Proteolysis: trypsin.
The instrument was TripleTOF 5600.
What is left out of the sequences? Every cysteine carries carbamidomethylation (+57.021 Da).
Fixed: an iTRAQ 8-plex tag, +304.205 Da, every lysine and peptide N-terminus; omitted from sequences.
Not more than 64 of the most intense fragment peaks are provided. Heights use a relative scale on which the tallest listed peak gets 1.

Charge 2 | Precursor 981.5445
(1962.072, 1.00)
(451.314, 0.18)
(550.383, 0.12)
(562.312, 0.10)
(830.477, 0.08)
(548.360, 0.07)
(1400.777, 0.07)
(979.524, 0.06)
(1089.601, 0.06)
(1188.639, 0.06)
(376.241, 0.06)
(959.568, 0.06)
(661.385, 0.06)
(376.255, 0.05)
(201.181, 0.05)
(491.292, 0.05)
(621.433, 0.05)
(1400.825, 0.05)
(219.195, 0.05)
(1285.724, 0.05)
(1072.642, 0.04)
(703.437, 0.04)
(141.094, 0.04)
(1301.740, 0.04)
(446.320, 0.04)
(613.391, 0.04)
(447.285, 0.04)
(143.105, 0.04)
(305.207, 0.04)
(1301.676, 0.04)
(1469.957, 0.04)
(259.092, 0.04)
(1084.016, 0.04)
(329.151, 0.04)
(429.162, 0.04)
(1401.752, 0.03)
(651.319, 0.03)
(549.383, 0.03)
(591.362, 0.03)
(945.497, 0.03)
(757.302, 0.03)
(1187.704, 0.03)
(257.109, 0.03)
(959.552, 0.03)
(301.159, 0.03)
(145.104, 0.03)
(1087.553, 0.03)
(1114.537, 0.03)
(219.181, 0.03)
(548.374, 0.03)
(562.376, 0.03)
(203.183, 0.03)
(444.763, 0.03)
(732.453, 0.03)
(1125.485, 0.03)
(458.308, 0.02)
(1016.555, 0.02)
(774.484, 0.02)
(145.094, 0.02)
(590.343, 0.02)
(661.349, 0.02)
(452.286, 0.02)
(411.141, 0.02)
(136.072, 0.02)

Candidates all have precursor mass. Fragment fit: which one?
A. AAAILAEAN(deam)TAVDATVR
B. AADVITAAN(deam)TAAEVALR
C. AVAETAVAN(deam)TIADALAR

(B)

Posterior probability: 0.98
Ions assigned: 376.255 b1, 447.285 b2, 458.308 y4, 562.312 b3, 661.385 b4, 830.477 y8, 945.497 y9, 1016.555 y10, 1087.553 y11, 1188.639 y12, 1400.777 y14